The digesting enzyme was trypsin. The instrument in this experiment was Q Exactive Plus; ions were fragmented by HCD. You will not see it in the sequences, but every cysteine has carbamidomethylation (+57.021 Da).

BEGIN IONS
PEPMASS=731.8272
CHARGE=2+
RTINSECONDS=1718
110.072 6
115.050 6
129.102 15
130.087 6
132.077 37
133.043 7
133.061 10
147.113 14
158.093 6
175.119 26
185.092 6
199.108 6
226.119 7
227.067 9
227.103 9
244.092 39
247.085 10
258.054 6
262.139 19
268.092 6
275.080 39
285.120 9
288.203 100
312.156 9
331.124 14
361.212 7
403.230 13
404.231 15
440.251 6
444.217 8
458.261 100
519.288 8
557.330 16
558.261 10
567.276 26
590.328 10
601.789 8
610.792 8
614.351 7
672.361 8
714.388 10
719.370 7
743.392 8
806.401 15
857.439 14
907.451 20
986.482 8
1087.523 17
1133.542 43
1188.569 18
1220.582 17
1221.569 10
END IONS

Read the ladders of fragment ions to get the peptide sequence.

Neutral mass 1461.640 Da (precursor m/z 731.8272, 2+).

y ions: C-terminus first, starting mass water plus a proton (19.018):
y1 147.113: +128.095 = K
y2 262.139: +115.026 = D
y3 361.212: +99.073 = V
y4 458.261: +97.049 = P
y5 557.330: +99.069 = V
y6 672.361: +115.031 = D
y7 743.392: +71.031 = A
y8 857.439: +114.047 = N
y9 986.482: +129.043 = E
y10 1087.523: +101.041 = T
y11 1188.569: +101.046 = T
Gap between the last y ion and the whole peptide (MH+): 274.08 = a mass that would fit C(+57.02) + N

Together the steps give [274.08]TTENADVPVDK, with each open stretch written as its mass.

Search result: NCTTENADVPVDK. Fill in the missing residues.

- NC(+57.02): calculated 274.074, observed 274.08
Whole peptide: calculated 1461.641 Da, measured 1461.640.

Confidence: 0.99
Peak annotations:
- 129.102: y1-H2O
- 130.087: y1-NH3
- 133.043: imm(C(cam))
- 147.113: y1
- 247.085: a2
- 258.054: b2-NH3
- 262.139: y2
- 275.080: b2
- 312.156: internal DVP
- 361.212: y3
- 440.251: y4-H2O
- 458.261: y4
- 557.330: y5
- 672.361: y6
- 743.392: y7
- 857.439: y8
- 986.482: y9
- 1087.523: y10
- 1188.569: y11